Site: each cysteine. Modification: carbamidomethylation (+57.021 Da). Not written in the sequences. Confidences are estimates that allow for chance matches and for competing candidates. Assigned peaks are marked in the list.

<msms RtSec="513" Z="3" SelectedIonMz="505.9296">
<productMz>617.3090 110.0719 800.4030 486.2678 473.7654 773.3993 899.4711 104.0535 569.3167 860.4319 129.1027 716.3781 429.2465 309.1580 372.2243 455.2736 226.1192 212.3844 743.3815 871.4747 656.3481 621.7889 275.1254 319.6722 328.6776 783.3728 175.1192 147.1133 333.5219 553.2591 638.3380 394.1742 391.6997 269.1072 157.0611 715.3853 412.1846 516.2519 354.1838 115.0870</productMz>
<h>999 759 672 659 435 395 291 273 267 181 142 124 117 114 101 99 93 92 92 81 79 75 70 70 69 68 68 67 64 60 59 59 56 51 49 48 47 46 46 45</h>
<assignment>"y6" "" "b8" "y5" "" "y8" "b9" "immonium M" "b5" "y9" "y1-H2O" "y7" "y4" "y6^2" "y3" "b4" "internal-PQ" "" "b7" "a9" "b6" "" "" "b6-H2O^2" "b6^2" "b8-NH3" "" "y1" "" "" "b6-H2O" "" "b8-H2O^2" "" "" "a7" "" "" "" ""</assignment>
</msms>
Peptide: VRAQNSSGVMGGPQK
Estimated confidence: high, 99%
Molecular formula: C61H106N22O21S
Theoretical neutral mass: 1514.7624 Da
Matched intensity: 73%
Backbone bonds with an ion: 10 of 14
Protein match: B-cell CLL/lymphoma 9-like protein (BCL9L, Q86UU0)

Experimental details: Species: Homo sapiens. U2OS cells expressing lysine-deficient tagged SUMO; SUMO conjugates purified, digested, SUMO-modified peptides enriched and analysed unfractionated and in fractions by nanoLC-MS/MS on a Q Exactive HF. The proteins were cleaved with trypsin. Dissociation method: HCD.